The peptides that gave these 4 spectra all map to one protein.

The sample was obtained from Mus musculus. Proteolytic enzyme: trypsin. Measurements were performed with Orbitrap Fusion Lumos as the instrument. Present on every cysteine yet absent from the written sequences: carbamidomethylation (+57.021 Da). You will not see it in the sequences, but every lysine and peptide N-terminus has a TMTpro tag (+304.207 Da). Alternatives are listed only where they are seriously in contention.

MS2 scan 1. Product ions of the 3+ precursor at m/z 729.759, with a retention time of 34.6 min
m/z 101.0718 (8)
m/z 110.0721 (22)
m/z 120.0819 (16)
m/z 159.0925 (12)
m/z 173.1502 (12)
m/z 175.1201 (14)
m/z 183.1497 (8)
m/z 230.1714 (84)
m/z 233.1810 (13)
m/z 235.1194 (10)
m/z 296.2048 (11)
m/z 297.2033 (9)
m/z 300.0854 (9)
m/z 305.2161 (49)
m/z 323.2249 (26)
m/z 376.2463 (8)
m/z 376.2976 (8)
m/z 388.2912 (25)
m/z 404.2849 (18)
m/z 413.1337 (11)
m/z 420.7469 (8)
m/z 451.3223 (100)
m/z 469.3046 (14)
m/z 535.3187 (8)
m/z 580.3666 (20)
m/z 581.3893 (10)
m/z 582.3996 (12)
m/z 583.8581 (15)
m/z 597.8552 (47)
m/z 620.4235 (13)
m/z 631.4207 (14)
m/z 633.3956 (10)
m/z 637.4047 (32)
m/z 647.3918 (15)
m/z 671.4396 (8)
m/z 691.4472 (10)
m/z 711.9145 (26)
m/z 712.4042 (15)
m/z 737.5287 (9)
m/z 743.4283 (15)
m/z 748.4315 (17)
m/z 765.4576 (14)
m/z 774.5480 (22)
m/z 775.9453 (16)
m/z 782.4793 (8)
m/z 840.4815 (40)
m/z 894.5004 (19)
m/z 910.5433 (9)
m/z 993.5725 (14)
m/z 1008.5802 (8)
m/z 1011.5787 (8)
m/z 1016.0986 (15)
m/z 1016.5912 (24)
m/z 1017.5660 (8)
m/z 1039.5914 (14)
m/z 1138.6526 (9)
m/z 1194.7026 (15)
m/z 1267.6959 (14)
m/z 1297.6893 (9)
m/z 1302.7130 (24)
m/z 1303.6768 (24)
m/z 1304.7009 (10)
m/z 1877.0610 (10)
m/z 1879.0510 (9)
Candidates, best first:
1. KAEQEVEQWK - 99%
Matched peaks: immonium Q at 101.07 | immonium W at 159.09 | intact tag at 305.22 | y1 at 451.32 | b3(2+) at 469.30 | b5(2+) at 597.86 | y2 at 637.40 | b6(2+) at 647.39 | b7(2+) at 711.91 | b1 at 737.53 | y3-17 at 748.43 | y3 at 765.46 | b8(2+) at 775.95 | y4 at 894.50 | y5 at 993.57 | b5 at 1194.70

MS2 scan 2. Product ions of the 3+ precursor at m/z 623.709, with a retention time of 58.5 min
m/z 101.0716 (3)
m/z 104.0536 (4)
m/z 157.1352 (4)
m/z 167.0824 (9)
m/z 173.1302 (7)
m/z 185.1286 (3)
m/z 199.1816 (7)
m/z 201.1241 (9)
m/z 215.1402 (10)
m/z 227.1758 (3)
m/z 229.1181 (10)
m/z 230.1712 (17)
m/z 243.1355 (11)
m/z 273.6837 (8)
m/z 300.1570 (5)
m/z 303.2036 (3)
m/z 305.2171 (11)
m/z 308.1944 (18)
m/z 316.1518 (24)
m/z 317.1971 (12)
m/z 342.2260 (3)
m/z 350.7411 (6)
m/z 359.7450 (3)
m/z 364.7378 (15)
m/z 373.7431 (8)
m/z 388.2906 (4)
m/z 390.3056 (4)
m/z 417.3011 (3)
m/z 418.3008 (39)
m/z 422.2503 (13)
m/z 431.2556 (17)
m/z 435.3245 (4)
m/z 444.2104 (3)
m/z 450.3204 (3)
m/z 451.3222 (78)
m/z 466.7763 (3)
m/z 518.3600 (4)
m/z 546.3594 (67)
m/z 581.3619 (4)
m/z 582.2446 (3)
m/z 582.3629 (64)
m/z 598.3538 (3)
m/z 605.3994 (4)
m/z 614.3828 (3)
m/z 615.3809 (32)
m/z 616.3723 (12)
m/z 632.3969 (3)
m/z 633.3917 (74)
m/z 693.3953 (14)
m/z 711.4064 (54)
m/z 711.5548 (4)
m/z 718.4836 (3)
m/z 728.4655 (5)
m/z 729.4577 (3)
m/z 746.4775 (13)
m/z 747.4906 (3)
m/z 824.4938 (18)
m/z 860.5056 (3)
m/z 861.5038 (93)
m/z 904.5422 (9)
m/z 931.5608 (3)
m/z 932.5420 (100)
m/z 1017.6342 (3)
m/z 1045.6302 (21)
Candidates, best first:
1. LQSLDALLEMK - 99%
Matched peaks: immonium Q at 101.07 | immonium M at 104.05 | int AL-28 at 157.14 | int SL-28 at 173.13 | int AL at 185.13 | int LL-28 at 199.18 | int SL at 201.12 | int LE-28 at 215.14 | int LL at 227.18 | int LD at 229.12 | int LE at 243.14 | int LDA at 300.16 | intact tag at 305.22 | int SLD at 316.15 | a1 at 390.31 | b1 at 418.30 | int QSLD at 444.21 | y1 at 451.32 | a2 at 518.36 | b2 at 546.36 | y2 at 582.36 | a3 at 605.40 | b3-18 at 615.38 | b3 at 633.39 | y3-18 at 693.40 | y3 at 711.41 | a4 at 718.48 | b4-18 at 728.47 | b4 at 746.48 | y4 at 824.49 | b5 at 861.50 | a6 at 904.54 | b6 at 932.54 | a7 at 1017.63 | b7 at 1045.63

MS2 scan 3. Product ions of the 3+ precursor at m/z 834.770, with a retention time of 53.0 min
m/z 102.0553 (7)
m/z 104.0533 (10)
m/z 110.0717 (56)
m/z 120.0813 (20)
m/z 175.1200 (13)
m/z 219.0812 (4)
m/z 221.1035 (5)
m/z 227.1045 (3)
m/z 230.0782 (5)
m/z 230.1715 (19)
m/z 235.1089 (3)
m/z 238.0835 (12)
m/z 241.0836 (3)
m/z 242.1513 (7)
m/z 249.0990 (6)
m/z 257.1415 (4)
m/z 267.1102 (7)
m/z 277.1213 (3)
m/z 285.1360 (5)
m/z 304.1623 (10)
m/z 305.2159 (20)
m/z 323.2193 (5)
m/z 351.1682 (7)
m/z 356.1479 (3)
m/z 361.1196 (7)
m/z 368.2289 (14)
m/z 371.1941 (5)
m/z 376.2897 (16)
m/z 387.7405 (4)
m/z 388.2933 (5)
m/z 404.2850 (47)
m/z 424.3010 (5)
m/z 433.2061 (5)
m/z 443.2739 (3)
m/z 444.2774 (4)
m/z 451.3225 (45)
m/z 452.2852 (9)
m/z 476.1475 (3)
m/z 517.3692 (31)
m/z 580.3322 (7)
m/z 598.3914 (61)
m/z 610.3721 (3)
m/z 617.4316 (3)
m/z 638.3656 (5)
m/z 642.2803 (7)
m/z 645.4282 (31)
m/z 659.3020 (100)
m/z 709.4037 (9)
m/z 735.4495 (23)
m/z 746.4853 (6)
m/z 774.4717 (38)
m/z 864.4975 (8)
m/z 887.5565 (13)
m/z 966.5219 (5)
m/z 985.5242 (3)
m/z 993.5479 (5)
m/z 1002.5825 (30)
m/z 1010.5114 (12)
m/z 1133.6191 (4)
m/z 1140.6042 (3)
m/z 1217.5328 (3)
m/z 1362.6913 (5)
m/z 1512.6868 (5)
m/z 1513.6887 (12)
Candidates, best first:
1. VLQELDMNDFEEHFK - 99%
Matched peaks: immonium E at 102.06 | immonium M at 104.05 | immonium H at 110.07 | immonium F at 120.08 | int ND at 230.08 | int LQ at 242.15 | int EH-18 at 249.10 | int HF-28 at 257.14 | int EH at 267.11 | int FE at 277.12 | int HF at 285.14 | intact tag at 305.22 | int DMN at 361.12 | y3(2+) at 368.23 | int LQE at 371.19 | a1 at 376.29 | b1 at 404.29 | y1 at 451.32 | int DMND at 476.15 | b2 at 517.37 | y2 at 598.39 | a3 at 617.43 | b3 at 645.43 | y3 at 735.45 | b4 at 774.47 | y4 at 864.50 | b5 at 887.56 | b6 at 1002.58 | b7 at 1133.62 | y6 at 1140.60 | b9 at 1362.69
Probable co-eluting peptide: FWAWDPEEER/2 at m/z 834.91, with y1 at 175.12 | y2 at 304.16 | y3 at 433.21 | b2 at 638.37 | y5 at 659.30 | b3 at 709.40 | b5 at 1010.51 | y9 at 1217.53

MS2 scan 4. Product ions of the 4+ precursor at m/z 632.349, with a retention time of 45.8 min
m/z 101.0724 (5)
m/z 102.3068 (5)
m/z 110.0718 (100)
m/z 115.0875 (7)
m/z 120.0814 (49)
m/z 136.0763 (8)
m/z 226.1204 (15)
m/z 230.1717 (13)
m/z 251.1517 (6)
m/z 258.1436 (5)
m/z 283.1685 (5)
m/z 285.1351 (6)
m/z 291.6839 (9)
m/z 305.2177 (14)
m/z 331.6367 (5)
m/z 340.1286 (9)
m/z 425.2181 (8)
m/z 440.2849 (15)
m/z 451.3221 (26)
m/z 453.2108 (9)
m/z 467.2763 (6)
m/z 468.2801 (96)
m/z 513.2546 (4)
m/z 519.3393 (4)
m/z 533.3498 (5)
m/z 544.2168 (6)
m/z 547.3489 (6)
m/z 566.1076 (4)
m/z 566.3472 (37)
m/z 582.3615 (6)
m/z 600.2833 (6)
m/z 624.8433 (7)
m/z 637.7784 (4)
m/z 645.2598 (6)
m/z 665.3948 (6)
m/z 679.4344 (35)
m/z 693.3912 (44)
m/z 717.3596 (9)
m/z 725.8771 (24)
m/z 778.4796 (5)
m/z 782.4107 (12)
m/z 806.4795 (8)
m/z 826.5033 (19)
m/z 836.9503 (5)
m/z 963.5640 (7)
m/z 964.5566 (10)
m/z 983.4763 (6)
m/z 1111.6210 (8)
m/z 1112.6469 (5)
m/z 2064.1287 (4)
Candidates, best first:
1. YPQLTGFHSDLHFLDK - 99%
Matched peaks: immonium Q at 101.07 | immonium H at 110.07 | immonium F at 120.08 | immonium Y at 136.08 | int PQ at 226.12 | int LH at 251.15 | int FH at 285.14 | intact tag at 305.22 | int HSD at 340.13 | a1 at 440.28 | y1 at 451.32 | int HSDL at 453.21 | b1 at 468.28 | y2 at 566.35 | b8(2+) at 624.84 | a3 at 665.39 | y3 at 679.43 | b3 at 693.39 | b10-17(2+) at 717.36 | b10(2+) at 725.88 | a4 at 778.48 | b11(2+) at 782.41 | b4 at 806.48 | y4 at 826.50 | y5 at 963.56 | b6 at 964.56 | b7 at 1111.62

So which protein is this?
Formin-like protein 1 (Fmnl1, Q9JL26).

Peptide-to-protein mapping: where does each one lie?
VLQELDMNDFEEHFK (663-677), LQSLDALLEMK (856-866), YPQLTGFHSDLHFLDK (886-901), KAEQEVEQWK (994-1003).

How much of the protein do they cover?
The peptides include 52 of the 1094 residues of the protein (5%).